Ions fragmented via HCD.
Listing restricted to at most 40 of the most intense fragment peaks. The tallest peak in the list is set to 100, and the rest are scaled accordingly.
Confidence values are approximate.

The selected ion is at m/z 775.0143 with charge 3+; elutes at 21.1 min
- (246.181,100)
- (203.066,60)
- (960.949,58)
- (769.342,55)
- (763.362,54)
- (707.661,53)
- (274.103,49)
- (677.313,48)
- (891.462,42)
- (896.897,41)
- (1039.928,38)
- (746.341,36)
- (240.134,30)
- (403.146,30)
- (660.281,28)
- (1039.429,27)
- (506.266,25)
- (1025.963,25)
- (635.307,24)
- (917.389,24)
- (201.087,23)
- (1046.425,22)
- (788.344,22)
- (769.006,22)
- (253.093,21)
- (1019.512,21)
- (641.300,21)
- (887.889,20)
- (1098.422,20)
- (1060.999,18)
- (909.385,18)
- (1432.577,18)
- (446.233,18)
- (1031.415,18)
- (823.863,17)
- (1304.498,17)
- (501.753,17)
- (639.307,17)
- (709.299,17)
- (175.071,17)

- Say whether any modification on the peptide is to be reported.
  No, none to report.

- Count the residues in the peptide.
  19 amino acid residues.

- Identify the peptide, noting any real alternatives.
  SDAEKEQEEEEQKQEMEVK - 0.99

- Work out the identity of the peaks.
  y2: 246.181
y4: 506.266
y5: 635.307
y6: 763.362
y7: 891.462
y7²⁺: 446.233
y8: 1019.512
y10²⁺: 639.307
y14²⁺: 896.897
y15²⁺: 960.949
y17²⁺: 1060.999
y17³⁺: 707.661
b2: 203.066
b3: 274.103
b4: 403.146
b6: 660.281
b7: 788.344
b8: 917.389
b9: 1046.425
b11: 1304.498
b12: 1432.577
b15²⁺: 909.385
b17²⁺: 1039.429
y6-NH3: 746.341
y8-NH3²⁺: 501.753
y13-NH3²⁺: 823.863
y14-H2O²⁺: 887.889
a2: 175.071
p-H2O³⁺: 769.006
p-NH3³⁺: 769.342
internal-AE: 201.087
b17²⁺ 13C: 1039.928